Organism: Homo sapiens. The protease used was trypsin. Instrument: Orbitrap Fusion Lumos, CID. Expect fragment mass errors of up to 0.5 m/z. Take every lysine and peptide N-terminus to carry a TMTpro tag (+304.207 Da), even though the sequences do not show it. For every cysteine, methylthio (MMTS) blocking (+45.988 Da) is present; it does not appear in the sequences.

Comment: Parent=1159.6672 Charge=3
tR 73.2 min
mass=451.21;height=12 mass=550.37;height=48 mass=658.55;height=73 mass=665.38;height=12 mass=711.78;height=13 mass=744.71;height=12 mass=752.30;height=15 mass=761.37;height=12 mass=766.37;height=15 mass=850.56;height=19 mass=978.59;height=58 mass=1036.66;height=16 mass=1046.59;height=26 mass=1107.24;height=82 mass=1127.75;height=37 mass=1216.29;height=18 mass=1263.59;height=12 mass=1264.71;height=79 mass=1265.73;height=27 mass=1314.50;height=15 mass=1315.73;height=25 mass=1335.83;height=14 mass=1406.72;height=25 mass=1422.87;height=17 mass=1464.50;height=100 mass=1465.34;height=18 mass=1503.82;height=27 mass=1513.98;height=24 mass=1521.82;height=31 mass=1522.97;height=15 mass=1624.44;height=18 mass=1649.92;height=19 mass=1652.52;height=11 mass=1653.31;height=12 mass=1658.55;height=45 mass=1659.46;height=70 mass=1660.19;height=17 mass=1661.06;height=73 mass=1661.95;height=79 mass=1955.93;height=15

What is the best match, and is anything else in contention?
LKGEIDASVPELEGDLRGPQVDVK, probability 0.99

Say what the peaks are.
451.21 y(1); 550.37 y(2); 665.38 y(3); 1046.59 y(7); 1315.73 y(9); 658.55 y(9)^2+; 744.71 y(11)^2+; 1955.93 y(15); 978.59 y(15)^2+; 1107.24 y(18)^2+; 1314.50 y(22)^2+; 850.56 b(2); 1036.66 b(4); 1264.71 b(6); 1335.83 b(7); 1422.87 b(8); 711.78 b(8)^2+; 1521.82 b(9); 761.37 b(9)^2+; 1216.29 b(17)^2+; 1406.72 b(21)^2+; 1464.50 b(22)^2+; 1513.98 b(23)^2+; 1503.82 b(9)-H2O; 1265.73 b(6) isotope; 1522.97 b(9) isotope

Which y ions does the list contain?
y1, y2, y3, y7, y9, y11, y15, y18 and y22.